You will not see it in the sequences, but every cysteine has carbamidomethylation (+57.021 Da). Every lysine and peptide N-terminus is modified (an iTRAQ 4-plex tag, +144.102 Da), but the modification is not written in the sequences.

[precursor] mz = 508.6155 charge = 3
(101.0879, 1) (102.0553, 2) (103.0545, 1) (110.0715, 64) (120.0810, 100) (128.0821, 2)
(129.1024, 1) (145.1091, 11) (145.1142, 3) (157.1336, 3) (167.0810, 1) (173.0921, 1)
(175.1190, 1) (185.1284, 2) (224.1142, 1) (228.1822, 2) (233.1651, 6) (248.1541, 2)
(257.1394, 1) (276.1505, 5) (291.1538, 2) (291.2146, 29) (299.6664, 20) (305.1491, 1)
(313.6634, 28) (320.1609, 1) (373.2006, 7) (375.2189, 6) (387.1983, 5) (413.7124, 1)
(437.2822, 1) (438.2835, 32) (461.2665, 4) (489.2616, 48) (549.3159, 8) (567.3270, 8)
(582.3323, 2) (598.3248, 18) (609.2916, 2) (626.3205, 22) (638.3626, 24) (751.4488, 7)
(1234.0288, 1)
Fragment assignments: y1 (291.21) | y2 (438.28) | y3 (567.33) | y4 (638.36) | y5 (751.45) | b1 (276.15) | b2 (375.22) | b3 (489.26) | b4 (626.32) | b4^2 (313.66) | b5^2 (387.20) | y3-H2O (549.32) | b4-NH3 (609.29) | b4-NH3^2 (305.15) | a1 (248.15) | a3 (461.27) | a4 (598.32) | internal-IA-CO (157.13) | internal-IA (185.13) | immonium E (102.06) | immonium H (110.07) | immonium F (120.08) | cleaved tag (145.11)
Likeliest peptide: MVNHFIAEFK
Posterior probability: 0.99
Alternative assignments: none
Share of listed intensity explained: 88%
Protein's organism: Mus musculus
Residues whose order the peaks leave open: none

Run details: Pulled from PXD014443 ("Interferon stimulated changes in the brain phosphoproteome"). The sample was taken from Mus musculus. The sample: material: primary astrocytes; extract: singly phosphorylated peptides; fraction: 2. Enzyme used for proteolysis: trypsin. The mass spectrometer used for acquisition was Q Exactive.